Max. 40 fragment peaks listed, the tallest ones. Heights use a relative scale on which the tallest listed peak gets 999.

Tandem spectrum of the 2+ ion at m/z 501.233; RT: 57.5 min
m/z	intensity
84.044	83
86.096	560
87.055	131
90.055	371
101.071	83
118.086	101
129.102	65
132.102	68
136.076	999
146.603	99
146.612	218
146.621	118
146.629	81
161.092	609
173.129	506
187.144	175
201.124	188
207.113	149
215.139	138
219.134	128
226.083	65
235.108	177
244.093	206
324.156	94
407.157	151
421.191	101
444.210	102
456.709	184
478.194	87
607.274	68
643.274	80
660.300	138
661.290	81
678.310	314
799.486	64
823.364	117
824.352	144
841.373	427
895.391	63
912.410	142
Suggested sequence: SLNEYAYAA [95%]
Modified residues: none
Chemical formula: C45H64N10O16
Theoretical neutral mass: 1000.4502 Da
Matched intensity: 78%
Bond coverage: 6 of 8
Protein match: Insulin-degrading enzyme (IDE, P14735)
Protein positions: 603-611
Taxon: Homo sapiens
Peaks accounted for:
| m/z | ion |
|---|---|
| 136.076 | Imm-Y |
| 161.092 | y2 |
| 86.096 | Imm-L/I |
| 173.129 | a2 |
| 841.373 | b7 |
| 90.055 | y1 |
| 678.310 | b6 |
| 244.093 | NE internal |
| 201.124 | b2 |
| 235.108 | YA internal |
| 407.157 | NEY internal |
| 207.113 | YA-CO internal |
| 824.352 | b7-NH3 |
| 912.410 | b8 |
| 660.300 | b6-H2O |
| 87.055 | Imm-N |
| 823.364 | b7-H2O |
| 444.210 | b4 |
| 324.156 | y3 |
| 478.194 | NEYA internal |
| 84.044 | Imm-E-H2O |
| 661.290 | b6-NH3 |
| 607.274 | b5 |
| 226.083 | NE-H2O internal |
| 895.391 | b8-NH3 |

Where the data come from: Organism: Homo sapiens. Sample conditions: run type: fraction series; strain: SK-N-MC expressing HLA-A*02:01; material: cells; health: Ewing sarcoma; treatment: interferon gamma; dose: 100 IU/mL; time: 24 h; extract: HLA class I peptides (bb7.2 immunoprecipitation); fraction: 4. Undigested sample; no protease applied. Fragmentation was carried out by HCD, with Orbitrap Fusion as the instrument.